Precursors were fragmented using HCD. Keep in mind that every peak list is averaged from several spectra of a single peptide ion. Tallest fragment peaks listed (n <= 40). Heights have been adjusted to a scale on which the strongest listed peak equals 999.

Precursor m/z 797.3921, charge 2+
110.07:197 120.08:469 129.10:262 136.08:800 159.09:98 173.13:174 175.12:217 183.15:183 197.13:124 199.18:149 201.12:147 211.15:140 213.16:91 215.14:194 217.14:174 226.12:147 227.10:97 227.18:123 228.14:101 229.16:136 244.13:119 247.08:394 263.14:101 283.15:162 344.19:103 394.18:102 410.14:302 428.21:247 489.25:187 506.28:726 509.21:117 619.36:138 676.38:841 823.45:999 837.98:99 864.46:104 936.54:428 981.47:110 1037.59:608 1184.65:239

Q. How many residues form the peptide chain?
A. It contains 13 residues.

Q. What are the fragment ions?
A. imm F (120.08), imm Y (136.08), internal LP-CO (183.15), internal TL-H2O (197.13), internal LP (211.15), internal TL (215.14), b2 (247.08), b3 (410.14), y4-NH3 (489.25), y4 (506.28), y5 (619.36), y6 (676.38), y7 (823.45), y8 (936.54), y9 (1037.59), y10 (1184.65)

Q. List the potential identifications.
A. MDYFTLFGLPARY (confidence 99%)

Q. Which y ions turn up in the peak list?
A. y4, y5, y6, y7, y8, y9 and y10.

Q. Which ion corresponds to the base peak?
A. Ion y7 is the peak at m/z 823.45: the last 7 residues (FGLPARY), charge 1+.

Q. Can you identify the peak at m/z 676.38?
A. The peak at m/z 676.38 is assigned to y6, which represents the last 6 residues (GLPARY), charge 1+.

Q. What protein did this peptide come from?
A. Co-chaperone protein HscB (hscB, P0A6L9), residues 1 to 13.